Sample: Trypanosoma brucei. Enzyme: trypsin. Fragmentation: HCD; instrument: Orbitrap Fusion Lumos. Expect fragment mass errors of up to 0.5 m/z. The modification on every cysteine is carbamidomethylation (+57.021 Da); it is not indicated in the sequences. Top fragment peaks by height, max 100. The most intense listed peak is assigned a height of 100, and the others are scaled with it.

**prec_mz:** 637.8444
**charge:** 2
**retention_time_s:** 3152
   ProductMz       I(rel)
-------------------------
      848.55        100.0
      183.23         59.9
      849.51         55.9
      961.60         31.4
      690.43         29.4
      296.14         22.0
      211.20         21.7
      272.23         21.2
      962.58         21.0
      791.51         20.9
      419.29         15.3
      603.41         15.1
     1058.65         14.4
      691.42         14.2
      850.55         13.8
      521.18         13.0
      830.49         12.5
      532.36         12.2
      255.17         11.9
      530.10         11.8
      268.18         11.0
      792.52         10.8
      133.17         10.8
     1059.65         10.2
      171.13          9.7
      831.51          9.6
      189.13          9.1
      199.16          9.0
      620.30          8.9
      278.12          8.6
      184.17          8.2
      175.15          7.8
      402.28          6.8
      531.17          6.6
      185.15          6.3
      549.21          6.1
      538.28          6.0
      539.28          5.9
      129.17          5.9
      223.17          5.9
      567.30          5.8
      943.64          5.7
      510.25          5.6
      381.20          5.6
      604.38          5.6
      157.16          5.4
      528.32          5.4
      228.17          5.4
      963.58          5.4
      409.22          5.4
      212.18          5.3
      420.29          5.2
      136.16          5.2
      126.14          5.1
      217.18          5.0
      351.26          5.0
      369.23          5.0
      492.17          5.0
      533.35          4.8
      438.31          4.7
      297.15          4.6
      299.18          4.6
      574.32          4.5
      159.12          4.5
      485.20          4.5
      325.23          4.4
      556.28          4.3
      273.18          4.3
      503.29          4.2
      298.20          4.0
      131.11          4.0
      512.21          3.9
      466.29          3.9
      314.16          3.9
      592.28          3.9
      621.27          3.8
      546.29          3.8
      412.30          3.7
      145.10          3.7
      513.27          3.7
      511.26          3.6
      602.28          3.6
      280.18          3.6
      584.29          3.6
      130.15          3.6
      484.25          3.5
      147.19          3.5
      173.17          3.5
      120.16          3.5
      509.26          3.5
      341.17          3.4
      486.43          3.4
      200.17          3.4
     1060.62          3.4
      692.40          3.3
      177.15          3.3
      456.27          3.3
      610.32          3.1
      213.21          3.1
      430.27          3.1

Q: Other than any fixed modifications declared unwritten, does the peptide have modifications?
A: Modifications to report: none.

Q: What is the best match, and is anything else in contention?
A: ESPLGTSALFPR
Confidence: 99%

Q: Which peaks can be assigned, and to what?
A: 175.15 is y1; 272.23 is y2; 419.29 is y3; 532.36 is y4; 603.41 is y5; 690.43 is y6; 791.51 is y7; 848.55 is y8; 961.60 is y9; 1058.65 is y10; 530.10 is y10^2; 217.18 is b2; 314.16 is b3; 484.25 is b5; 157.16 is y1-H2O; 255.17 is y2-NH3; 402.28 is y3-NH3; 830.49 is y8-H2O; 943.64 is y9-H2O; 199.16 is b2-H2O; 296.14 is b3-H2O; 409.22 is b4-H2O; 466.29 is b5-H2O; 567.30 is b6-H2O; 189.13 is a2; 456.27 is a5; 120.16 is F immonium; 420.29 is y3 13C; 533.35 is y4 13C; 604.38 is y5 13C; 691.42 is y6 13C; 792.52 is y7 13C; 849.51 is y8 13C; 962.58 is y9 13C; 1059.65 is y10 13C

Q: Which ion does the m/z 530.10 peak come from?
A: m/z 530.10 corresponds to y10^2, i.e. the last 10 residues (PLGTSALFPR), charge 2+.